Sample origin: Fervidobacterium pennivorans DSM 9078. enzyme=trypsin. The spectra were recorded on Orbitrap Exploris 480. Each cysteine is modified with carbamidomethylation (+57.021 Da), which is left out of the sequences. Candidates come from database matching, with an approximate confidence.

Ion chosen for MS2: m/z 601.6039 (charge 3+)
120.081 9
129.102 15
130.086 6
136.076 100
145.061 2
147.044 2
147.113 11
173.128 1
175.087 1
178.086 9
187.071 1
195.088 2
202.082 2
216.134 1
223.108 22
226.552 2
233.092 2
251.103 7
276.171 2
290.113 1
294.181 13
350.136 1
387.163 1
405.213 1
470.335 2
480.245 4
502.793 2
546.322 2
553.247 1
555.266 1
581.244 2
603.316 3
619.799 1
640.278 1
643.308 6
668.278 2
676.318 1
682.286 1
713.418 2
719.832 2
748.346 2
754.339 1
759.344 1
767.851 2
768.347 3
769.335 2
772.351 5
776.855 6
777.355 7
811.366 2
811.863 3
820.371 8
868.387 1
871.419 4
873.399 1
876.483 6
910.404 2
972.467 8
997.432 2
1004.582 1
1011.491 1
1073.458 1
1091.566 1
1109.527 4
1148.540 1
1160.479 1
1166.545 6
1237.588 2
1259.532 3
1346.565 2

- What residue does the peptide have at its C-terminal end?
  Lysine, symbol K.

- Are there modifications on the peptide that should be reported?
  No, there is none to report.

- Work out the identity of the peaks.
  y1	147.113
y2	294.181
y4	480.245
y5	643.308
y6	772.351
y7	871.419
y8	972.467
y9	1109.527
y9++	555.266
y10	1166.545
y11	1237.588
y12++	676.318
y13++	719.832
y14++	748.346
y15++	776.855
y16++	820.371
b2	251.103
y1-H2O	129.102
y1-NH3	130.086
y2-H2O	276.171
y3-H2O	405.213
y6-H2O	754.339
y10-H2O	1148.540
y15-H2O++	767.851
y15-NH3++	768.347
y16-H2O++	811.366
y16-NH3++	811.863
b2-H2O	233.092
b3-H2O	290.113
b14-NH3++	682.286
a2	223.108
internal SG	145.061
internal GE	187.071
internal GH	195.088
internal SN	202.082
internal EYG	350.136
F immonium	120.081
Y immonium	136.076
y15++ isotope	777.355

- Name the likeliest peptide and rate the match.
    YSGGSNAGHTVEYGEFK (0.99)

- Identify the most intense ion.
  m/z: 136.076 | Ion: Y immonium | Description: the immonium ion of tyrosine

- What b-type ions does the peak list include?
  b2.

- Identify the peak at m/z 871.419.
  The peak at m/z 871.419 belongs to y7, i.e. the last 7 residues (VEYGEFK), charge 1+.

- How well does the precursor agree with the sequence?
  The error is -0.5 ppm relative to the theoretical m/z of 601.6042.